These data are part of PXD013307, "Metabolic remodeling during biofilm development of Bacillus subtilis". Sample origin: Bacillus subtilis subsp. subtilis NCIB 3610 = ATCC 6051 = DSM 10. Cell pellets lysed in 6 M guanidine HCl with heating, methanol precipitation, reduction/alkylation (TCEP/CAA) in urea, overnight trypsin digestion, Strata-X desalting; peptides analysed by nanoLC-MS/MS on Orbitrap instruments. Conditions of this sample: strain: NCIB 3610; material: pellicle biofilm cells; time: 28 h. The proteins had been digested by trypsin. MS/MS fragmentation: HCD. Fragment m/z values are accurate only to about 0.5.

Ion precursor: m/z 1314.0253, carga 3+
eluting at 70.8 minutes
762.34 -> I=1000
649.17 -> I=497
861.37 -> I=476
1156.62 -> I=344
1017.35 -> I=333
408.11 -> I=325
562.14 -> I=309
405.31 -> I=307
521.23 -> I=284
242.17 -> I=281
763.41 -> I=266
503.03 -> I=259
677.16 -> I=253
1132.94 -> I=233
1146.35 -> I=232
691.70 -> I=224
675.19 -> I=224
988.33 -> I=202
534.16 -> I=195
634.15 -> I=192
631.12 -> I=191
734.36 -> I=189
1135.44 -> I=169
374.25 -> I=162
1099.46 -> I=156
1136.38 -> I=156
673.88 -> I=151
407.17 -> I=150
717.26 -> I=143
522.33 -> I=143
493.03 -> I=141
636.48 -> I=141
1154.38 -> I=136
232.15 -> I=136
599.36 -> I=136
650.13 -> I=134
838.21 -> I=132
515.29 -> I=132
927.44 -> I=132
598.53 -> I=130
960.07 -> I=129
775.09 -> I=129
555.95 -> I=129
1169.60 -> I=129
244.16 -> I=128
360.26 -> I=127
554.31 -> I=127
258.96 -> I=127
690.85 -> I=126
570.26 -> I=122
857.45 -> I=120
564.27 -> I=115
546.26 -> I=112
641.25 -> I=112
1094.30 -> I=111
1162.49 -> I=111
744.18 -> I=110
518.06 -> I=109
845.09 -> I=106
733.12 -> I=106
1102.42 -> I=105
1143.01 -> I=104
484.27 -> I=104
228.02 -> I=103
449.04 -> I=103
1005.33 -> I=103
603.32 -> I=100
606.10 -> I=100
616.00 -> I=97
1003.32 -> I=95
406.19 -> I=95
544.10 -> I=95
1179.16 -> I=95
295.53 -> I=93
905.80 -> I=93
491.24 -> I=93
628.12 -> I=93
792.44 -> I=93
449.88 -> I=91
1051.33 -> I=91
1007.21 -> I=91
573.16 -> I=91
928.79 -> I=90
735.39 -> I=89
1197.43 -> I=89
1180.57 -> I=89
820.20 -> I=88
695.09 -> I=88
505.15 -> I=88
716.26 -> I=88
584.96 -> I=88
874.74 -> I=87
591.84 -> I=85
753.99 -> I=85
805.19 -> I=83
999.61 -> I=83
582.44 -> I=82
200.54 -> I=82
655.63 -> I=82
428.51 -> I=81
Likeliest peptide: LKYEDIPEFPVSTVEGHAGQLVLGTLEGVSVIAMQGR (prob. 99%)
Mods: none
Formula: C176H283N45O55S
Theoretical neutral mass: 3939.0452 Da
Error: +2.3 ppm
Matched intensity: 30%
Cleavages seen: 13 of 36
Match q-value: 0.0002
From protein: Purine nucleoside phosphorylase 1 (punA, P46354)
Position in protein: 43-79
Measured neutral mass: 3939.054 Da
Order not shown by the fragments: L1-Y3, P7-E8, P10-Q20, L21-E27, G28-V29, S30-V31, M34-Q35, G36-R37
Identified fragments: y2 (232.15), b3 (405.31), b3 isotope (406.19), y4 (491.24), b4 (534.16), y5-H2O (544.10), y5 (562.14), b5 (649.17), b5 isotope (650.13), y6 (675.19), b6 (762.34), b6 isotope (763.41), y8 (861.37), b8 (988.33), y10 (1017.35), b20++ (1099.46), b9 (1135.44)